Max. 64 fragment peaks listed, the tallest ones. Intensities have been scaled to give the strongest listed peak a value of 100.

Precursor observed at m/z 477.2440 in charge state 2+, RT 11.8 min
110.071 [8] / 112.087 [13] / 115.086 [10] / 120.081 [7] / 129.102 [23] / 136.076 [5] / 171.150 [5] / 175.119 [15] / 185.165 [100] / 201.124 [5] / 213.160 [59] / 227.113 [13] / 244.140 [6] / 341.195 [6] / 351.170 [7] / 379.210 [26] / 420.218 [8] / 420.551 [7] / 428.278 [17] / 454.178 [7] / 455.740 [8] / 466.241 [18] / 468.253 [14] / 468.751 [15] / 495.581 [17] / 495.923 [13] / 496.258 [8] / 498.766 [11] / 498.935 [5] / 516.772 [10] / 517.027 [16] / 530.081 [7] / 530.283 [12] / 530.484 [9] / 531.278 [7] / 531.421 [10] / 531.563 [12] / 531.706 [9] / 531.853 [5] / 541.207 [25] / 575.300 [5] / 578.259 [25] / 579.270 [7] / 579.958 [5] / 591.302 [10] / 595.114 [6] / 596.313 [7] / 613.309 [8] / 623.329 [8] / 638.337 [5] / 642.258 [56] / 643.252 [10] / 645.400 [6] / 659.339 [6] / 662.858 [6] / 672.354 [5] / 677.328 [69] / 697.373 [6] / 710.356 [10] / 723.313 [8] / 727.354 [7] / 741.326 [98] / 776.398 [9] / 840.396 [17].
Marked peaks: [(351.170, "y3"), (454.178, "y4"), (541.207, "y5"), (642.258, "y6"), (741.326, "y7"), (840.396, "y8"), (213.160, "b2"), (129.102, "y1-H2O"), (578.259, "y6-CH4SO"), (677.328, "y7-CH4SO"), (723.313, "y7-H2O"), (776.398, "y8-CH4SO"), (185.165, "a2")]
Assignment: IVVTSCM(ox)GK
Confidence: confident
Mods: oxidation on M7; Calculated monoisotopic mass: 952.4722 Da; Precursor error: +1.3 ppm; Explained intensity: 52%; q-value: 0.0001; Protein: Large ribosomal subunit protein uL5 (rplE, B2UQM3); Organism: Akkermansia muciniphila; Precursor neutral mass: 952.473 Da; Residues whose order the peaks leave open: M7-K9

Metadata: The sample material stems from Akkermansia muciniphila ATCC BAA-835. The sample: strain: MucT (ATCC BAA-835); material: cells; medium: basal medium; treatment: vehicle control; time: 21 h. The digesting enzyme was trypsin. The instrument in this experiment was Orbitrap Exploris 480; ions were fragmented by HCD.